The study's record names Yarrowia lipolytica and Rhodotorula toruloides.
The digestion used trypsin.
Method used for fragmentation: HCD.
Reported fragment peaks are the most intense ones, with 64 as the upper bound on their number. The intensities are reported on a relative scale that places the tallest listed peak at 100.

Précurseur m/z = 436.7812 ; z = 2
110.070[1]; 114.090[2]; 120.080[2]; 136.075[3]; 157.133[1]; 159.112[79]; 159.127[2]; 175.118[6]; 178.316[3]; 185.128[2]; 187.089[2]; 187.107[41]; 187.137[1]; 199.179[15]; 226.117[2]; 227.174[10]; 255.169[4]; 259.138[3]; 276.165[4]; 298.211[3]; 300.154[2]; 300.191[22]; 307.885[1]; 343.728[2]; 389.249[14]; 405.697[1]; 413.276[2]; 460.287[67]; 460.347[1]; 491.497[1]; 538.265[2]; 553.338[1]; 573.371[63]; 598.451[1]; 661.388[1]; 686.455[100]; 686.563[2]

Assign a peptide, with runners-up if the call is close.
* SVLLALTR (99%)

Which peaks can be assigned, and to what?
686.455 [y6], 159.112 [a2], 460.287 [y4], 573.371 [y5], 187.107 [b2], 300.191 [b3], 199.179 [internal LL-CO], 389.249 [y3], 227.174 [internal LL], 175.118 [y1], 276.165 [y2], 298.211 [internal LLA], 259.138 [y2-NH3], 413.276 [b4], 343.728 [y6²⁺], 185.128 [internal LA], 157.133 [internal LA-CO]

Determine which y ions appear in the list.
y1, y2, y3, y4, y5 and y6.

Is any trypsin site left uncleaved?
No missed sites.